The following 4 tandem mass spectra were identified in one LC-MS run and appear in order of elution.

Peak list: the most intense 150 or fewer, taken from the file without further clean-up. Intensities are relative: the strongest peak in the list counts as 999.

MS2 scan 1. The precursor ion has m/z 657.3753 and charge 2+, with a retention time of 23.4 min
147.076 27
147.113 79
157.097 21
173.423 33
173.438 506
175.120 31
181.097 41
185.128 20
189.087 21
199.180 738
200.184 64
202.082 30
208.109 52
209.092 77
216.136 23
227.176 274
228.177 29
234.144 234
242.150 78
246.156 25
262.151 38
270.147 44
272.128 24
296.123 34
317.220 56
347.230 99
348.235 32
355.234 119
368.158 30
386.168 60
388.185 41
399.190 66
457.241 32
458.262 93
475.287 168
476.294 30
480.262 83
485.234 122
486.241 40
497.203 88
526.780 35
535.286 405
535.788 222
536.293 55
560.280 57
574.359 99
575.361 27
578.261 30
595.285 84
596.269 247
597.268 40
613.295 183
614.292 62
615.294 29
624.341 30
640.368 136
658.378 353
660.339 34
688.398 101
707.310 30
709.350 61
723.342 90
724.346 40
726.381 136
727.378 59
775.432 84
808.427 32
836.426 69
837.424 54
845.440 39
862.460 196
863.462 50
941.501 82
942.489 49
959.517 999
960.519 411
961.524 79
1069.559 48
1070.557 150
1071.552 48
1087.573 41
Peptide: LIQPSSNVQISK
Probability correct: 0.99
Chemical formula: C57H100N16O19; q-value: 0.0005; Stretches of unproven order: none
Fragment annotation: y1 (147.113); a2 (199.180); a2 M+1 (200.184); int. SN (202.082); y2-H2O (216.136); b2 (227.176); b2 M+1 (228.177); y2 (234.144); int. IQ (242.150); y3 (347.230); y3 M+1 (348.235); b3 (355.234); int. PSSN (386.168); int. SSNV (388.185); y4-NH3 (458.262); y4 (475.287); y4 M+1 (476.294); y9^2 (480.262); int. PSSNV (485.234); int. PSSNV M+1 (486.241); y10-H2O^2 (535.286); y10-H2O^2 M+1 (535.788); y10-H2O^2 M+2 (536.293); y5 (574.359); y5 M+1 (575.361); int. PSSNVQ (613.295); y6 (688.398); y7 (775.432); y8-NH3 (845.440); y8 (862.460); y8 M+1 (863.462); y9-H2O (941.501); y9-NH3 (942.489); y9 (959.517); y9 M+1 (960.519); y9 M+2 (961.524); y10-H2O (1069.559); y10-NH3 (1070.557); y10-NH3 M+1 (1071.552); y10 (1087.573)

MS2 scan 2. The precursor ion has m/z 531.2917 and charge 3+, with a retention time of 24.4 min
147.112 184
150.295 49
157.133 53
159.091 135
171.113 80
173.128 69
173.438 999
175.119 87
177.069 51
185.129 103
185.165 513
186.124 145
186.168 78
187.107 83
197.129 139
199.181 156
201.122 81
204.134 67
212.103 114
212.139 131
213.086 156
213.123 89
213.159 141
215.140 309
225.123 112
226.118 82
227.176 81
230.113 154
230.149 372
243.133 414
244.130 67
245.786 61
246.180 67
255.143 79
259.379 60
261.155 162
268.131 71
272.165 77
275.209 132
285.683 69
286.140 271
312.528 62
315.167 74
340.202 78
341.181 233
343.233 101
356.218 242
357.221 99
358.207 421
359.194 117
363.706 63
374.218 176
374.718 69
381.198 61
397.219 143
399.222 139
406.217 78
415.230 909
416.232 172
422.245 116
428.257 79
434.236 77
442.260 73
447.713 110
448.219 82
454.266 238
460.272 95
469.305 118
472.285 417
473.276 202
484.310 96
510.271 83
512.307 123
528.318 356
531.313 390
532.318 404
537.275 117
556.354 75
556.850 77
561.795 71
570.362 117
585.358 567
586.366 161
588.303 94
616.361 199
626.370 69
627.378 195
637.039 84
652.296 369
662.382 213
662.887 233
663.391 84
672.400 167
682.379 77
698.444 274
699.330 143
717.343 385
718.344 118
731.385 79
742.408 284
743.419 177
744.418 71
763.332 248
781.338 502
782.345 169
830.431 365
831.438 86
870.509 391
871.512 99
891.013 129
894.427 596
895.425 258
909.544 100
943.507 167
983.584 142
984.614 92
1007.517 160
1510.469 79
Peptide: TKELIILEDDM(ox)KK
Probability correct: 0.99
Chemical formula: C69H122N16O24S; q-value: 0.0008; From protein: Ferredoxin--NADP(+) reductase subunit alpha (CD630_15360, Q18C55); Stretches of unproven order: T1-K2
Fragment annotation: y1 (147.112); b2-H2O (212.139); b2-NH3 (213.123); b2 (230.149); y2 (275.209); b3-H2O (341.181); int. ELI (356.218); int. ELI M+1 (357.221); b3 (359.194); y3 (422.245); y7^2 (447.713); y7^2 M+1 (448.219); b4-H2O (454.266); int. ELII (469.305); b4 (472.285); y4-CH4SO (473.276); int. KELI (484.310); y4 (537.275); b5 (585.358); b5 M+1 (586.366); y5-CH4SO (588.303); y5 (652.296); b6 (698.444); y6-CH4SO (717.343); y6-CH4SO M+1 (718.344); y6-H2O (763.332); y6 (781.338); y6 M+1 (782.345); y7-CH4SO (830.431); y7-CH4SO M+1 (831.438); y7 (894.427); y7 M+1 (895.425); y8-CH4SO (943.507); y8 (1007.517)

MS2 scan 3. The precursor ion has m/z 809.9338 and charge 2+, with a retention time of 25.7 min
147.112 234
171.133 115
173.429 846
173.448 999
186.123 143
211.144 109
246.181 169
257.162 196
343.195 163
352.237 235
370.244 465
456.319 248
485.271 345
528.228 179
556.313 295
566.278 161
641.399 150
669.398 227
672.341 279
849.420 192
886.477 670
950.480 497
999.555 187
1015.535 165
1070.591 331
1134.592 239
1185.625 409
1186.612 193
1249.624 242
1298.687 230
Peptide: AGKLDAITIATNM(ox)AGR
Probability correct: 0.90
Chemical formula: C67H119N21O23S; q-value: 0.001; From protein: Protein translocase subunit SecA 2 (secA2, Q183M9); Stretches of unproven order: A1-K3, I9-R16
Fragment annotation: b3 (257.162); b4-H2O (352.237); b4 (370.244); b5 (485.271); b6 (556.313); a7 (641.399); b7 (669.398); y7-CH4SO (672.341); y8 (849.420); y9-CH4SO (886.477); y9 (950.480); y10-CH4SO (999.555); y11 (1134.592); y12-CH4SO (1185.625); y12 (1249.624); b13-H2O (1298.687)

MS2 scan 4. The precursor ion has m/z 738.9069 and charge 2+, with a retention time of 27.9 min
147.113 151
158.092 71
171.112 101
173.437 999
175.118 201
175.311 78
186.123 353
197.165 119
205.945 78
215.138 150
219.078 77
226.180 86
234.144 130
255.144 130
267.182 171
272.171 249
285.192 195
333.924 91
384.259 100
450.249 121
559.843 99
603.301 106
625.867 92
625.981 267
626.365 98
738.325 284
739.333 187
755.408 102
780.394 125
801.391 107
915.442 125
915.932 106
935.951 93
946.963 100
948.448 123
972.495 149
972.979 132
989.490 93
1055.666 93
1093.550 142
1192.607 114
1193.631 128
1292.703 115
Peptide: GKVVEDINQFISK
Probability correct: 0.90
Chemical formula: C66H109N17O21; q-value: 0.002; From protein: Phosphate acyltransferase (plsX, Q18B41); Stretches of unproven order: G1-K2, E5-I11
Fragment annotation: y1 (147.113); b2 (186.123); y2 (234.144); b3-H2O (267.182); b3 (285.192); b4 (384.259); y9 (1093.550); y10 (1192.607)

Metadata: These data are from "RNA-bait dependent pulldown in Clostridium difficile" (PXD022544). Organism of origin: Clostridioides difficile 630. RNA-binding proteins of Clostridium difficile strain 630 were captured from cell lysate with biotinylated bait RNAs on streptavidin beads and identified by mass spectrometry. Bait RNAs coupled to adaptor-biotin streptavidin Dynabeads M-270; lysate applied, washed, eluted with LDS sample buffer; LC-MS/MS on Orbitrap Fusion. Conditions of this sample: strain: 630; material: cell lysate; extract: RNA-bait pull-down eluate (streptavidin beads). Protein digestion was performed with trypsin. Peptides were fragmented with HCD and the spectra were recorded on Orbitrap Fusion.